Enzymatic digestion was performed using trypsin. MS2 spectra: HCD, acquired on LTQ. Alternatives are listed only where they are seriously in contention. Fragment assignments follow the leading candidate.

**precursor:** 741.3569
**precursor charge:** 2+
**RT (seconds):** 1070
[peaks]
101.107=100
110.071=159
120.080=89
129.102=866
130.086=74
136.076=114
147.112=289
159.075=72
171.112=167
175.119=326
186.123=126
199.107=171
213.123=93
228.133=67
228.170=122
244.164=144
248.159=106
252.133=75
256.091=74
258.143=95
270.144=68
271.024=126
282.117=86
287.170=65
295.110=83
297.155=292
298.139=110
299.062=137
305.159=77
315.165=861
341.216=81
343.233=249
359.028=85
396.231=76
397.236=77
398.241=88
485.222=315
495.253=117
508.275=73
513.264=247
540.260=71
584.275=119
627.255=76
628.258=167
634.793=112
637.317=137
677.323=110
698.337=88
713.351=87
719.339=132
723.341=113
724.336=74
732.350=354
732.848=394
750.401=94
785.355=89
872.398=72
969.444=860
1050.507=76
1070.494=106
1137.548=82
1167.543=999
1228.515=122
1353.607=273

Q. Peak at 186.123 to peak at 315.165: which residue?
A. Gap of 129.042 observed, consistent with residue mass 129.043 for glutamate (E).

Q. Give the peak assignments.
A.
ion	m/z
a1	101.11
F immonium	120.08
internal-SA	159.08
internal-PT-CO	171.11
y1	175.12
b2	186.12
internal-PT	199.11
a3	287.17
b3-H2O	297.16
b3-NH3	298.14
y2-NH3	305.16
b3	315.17
y9++	485.22
b5-H2O	495.25
b5	513.26
y4	540.26
y11++	584.28
y6	698.34
precursor-H2O++	732.35
precursor-NH3++	732.85
y7	785.36
y8	872.40
y9	969.44
y10	1070.49
y11	1167.54
y13	1353.61

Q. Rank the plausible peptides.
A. KGEPTPSSSASMFR - 0.99